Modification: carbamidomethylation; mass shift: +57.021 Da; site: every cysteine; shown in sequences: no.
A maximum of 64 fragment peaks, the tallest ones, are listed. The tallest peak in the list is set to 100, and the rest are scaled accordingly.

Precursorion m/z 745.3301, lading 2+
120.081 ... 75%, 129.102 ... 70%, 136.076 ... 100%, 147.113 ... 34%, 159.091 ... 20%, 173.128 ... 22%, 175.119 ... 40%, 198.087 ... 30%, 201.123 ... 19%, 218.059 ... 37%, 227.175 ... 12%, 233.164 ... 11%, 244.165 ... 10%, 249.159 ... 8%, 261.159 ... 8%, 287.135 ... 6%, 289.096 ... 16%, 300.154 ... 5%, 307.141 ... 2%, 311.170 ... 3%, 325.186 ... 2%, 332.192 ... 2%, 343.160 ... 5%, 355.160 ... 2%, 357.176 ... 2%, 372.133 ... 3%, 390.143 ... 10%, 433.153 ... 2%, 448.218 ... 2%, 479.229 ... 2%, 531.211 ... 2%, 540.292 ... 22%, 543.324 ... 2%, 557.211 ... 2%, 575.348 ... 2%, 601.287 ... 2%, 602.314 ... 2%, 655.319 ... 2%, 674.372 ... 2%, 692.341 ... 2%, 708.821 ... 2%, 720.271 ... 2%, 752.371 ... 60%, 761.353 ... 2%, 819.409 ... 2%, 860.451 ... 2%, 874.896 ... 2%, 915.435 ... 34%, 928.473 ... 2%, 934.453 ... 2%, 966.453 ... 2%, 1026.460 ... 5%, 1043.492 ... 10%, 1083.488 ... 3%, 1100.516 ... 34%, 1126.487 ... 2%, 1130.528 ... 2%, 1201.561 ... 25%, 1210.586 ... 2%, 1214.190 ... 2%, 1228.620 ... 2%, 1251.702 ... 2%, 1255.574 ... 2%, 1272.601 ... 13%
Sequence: GCATGQYPDFFAR, secure
PTMs: only the fixed ones
Chemical formula: C66H92N18O20S
Precursor error: +0.0 ppm
Cleavages seen: 9 of 12
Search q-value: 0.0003
Protein's organism: Bos taurus
Measured neutral mass: 1488.646 Da
Fragment annotation: 120.081 (immonium F) | 136.076 (immonium Y) | 175.119 (y1) | 218.059 (b2) | 287.135 (internal TGQ) | 289.096 (b3) | 372.133 (b4-H2O) | 390.143 (b4) | 540.292 (y4) | 557.211 (b6-H2O) | 601.287 (y10++) | 655.319 (y5) | 720.271 (b7-H2O) | 752.371 (y6) | 915.435 (y7) | 1026.460 (y8-NH3) | 1043.492 (y8) | 1083.488 (y9-NH3) | 1100.516 (y9) | 1201.561 (y10) | 1255.574 (y11-NH3) | 1272.601 (y11)

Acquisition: Sample from Bos taurus. Recorded for this sample: material: rumen fluid; extract: SDS lysate, in-gel tryptic digest. Protein digestion was performed with trypsin. Analysis was carried out on Q Exactive HF.